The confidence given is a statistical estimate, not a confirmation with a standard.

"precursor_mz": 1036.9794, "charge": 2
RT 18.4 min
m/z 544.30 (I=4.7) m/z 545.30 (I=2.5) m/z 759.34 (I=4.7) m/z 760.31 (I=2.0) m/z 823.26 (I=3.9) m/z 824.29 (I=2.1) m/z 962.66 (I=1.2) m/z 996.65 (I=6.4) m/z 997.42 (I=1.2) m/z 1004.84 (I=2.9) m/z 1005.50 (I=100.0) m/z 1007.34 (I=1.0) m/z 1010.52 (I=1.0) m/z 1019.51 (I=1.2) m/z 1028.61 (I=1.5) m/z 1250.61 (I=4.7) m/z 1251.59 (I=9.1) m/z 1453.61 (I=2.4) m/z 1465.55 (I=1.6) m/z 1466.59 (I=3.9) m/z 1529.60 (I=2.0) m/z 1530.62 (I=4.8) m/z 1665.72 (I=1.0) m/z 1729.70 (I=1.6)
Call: (tmt)-DM(ox)ESDYSGQGVDQLQR
Match probability: 60%
Peak labels: 544.30: y4 | 1250.61: y11 | 823.26: b5 | 1529.60: b12 | 824.29: b5 13C

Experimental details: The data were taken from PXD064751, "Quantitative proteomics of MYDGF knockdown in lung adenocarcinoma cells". Sample species: Homo sapiens. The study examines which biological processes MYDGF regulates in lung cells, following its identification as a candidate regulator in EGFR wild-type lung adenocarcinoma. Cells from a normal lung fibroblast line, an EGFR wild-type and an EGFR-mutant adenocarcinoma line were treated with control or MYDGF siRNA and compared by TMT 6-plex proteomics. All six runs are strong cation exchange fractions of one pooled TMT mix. Enzyme: trypsin. Fragmentation by CID; spectra measured on Orbitrap Fusion Lumos. Expect fragment mass errors of up to 0.5 m/z.